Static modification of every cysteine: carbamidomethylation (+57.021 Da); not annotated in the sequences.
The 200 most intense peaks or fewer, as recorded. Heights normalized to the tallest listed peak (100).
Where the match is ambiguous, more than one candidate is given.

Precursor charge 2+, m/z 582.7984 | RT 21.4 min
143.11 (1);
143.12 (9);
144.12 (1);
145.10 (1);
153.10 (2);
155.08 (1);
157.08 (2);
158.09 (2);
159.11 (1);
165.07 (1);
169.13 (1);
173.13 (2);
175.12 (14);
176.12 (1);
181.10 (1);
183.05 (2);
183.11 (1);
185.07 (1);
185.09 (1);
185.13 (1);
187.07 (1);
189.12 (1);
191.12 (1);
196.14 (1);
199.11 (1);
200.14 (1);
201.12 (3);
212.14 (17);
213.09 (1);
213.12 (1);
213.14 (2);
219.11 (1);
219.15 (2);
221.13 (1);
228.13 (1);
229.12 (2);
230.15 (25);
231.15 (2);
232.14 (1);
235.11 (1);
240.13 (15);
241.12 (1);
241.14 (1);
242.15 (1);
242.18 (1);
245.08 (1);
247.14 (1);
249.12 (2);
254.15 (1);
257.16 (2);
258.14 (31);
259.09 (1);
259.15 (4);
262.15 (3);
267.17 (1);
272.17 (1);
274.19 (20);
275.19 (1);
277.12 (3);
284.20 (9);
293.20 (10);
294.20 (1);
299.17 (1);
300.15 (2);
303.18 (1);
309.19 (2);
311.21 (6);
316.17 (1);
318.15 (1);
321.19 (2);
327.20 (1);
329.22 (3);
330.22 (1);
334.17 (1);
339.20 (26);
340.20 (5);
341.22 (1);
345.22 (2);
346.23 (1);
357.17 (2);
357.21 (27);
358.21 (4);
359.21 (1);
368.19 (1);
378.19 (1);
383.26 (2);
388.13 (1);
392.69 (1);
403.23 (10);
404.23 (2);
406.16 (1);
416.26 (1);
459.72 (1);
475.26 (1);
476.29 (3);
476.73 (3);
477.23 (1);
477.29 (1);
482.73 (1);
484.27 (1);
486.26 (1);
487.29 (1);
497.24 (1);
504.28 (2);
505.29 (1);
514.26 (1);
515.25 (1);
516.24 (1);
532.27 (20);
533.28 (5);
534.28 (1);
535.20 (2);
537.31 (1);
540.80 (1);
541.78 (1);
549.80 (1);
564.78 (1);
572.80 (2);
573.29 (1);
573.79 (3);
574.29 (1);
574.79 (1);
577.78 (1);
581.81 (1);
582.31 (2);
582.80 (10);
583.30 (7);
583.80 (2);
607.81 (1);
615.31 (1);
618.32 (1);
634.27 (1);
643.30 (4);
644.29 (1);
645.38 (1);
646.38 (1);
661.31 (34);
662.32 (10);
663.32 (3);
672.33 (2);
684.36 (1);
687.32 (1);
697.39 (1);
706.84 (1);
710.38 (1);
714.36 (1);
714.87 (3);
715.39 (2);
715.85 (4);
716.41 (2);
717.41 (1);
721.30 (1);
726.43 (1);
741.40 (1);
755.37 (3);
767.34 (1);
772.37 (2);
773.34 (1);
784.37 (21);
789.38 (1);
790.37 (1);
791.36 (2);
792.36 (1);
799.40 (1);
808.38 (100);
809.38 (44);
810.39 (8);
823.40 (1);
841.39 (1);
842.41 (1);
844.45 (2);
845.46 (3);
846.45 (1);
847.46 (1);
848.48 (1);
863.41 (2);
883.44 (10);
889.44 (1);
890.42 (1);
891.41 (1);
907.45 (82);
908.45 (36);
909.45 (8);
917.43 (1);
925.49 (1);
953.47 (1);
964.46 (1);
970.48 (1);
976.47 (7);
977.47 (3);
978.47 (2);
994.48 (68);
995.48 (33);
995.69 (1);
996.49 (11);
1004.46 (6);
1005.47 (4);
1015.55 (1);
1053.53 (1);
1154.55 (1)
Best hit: [Acetyl]-KSVFEEEVR, probability 0.98
Modifications: acetylation on the N-terminus
Formula: C51H81N13O18
Bonds covered: 8 of 8
Protein match: Lamin-B2 (LMNB2, Q03252)
Protein positions: 223-231
Taxon: Homo sapiens
Order not shown by the fragments: none
Fragment annotation: 175.12 -> y1+; 274.19 -> y2+; 403.23 -> y3+; 532.27 -> y4+; 661.31 -> y5+; 808.38 -> y6+; 907.45 -> y7+; 994.48 -> y8+; 258.14 -> b2+; 357.21 -> b3+; 504.28 -> b4+; 891.41 -> b7+; 158.09 -> y1-NH3+; 257.16 -> y2-NH3+; 514.26 -> y4-H2O+; 515.25 -> y4-NH3+; 643.30 -> y5-H2O+; 644.29 -> y5-NH3+; 790.37 -> y6-H2O+; 791.36 -> y6-NH3+; 889.44 -> y7-H2O+; 890.42 -> y7-NH3+; 976.47 -> y8-H2O+; 240.13 -> b2-H2O+; 241.12 -> b2-NH3+; 339.20 -> b3-H2O+; 486.26 -> b4-H2O+; 615.31 -> b5-H2O+; 143.12 -> a1+; 230.15 -> a2+; 329.22 -> a3+; 476.29 -> a4+; 863.41 -> a7+; 573.79 -> prec-H2O++; 582.80 -> prec++; 201.12 -> int. EV-CO; 219.15 -> int. VF-CO; 229.12 -> int. EV; 247.14 -> int. VF; 249.12 -> int. FE-CO; 259.09 -> int. EE; 277.12 -> int. FE; 316.17 -> int. SVF-H2O; 334.17 -> int. SVF; 388.13 -> int. EEE; 406.16 -> int. FEE; 535.20 -> int. FEEE; 144.12 -> a1+ isotope; 176.12 -> y1+ isotope; 231.15 -> a2+ isotope; 241.14 -> b2-H2O+ isotope; 259.15 -> b2+ isotope; 275.19 -> y2+ isotope; 330.22 -> a3+ isotope; 340.20 -> b3-H2O+ isotope; 358.21 -> b3+ isotope; 404.23 -> y3+ isotope; 477.29 -> a4+ isotope; 505.29 -> b4+ isotope; 533.28 -> y4+ isotope; 534.28 -> y4+ 2nd isotope; 574.29 -> prec-H2O++ isotope; 574.79 -> prec-H2O++ 2nd isotope; 583.30 -> prec++ isotope; 583.80 -> prec++ 2nd isotope; 662.32 -> y5+ isotope; 663.32 -> y5+ 2nd isotope; 792.36 -> y6-NH3+ isotope; 809.38 -> y6+ isotope; 810.39 -> y6+ 2nd isotope; 908.45 -> y7+ isotope; 909.45 -> y7+ 2nd isotope; 977.47 -> y8-H2O+ isotope; 978.47 -> y8-H2O+ 2nd isotope; 995.48 -> y8+ isotope; 996.49 -> y8+ 2nd isotope

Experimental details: Species sampled: Homo sapiens. The sample: run type: fraction series; strain: Jurkat; material: cell lysate; extract: ubiquitinated peptides (COFRADIC enrichment); method: Q Exactive. Digestion: trypsin. Spectra were acquired by HCD fragmentation.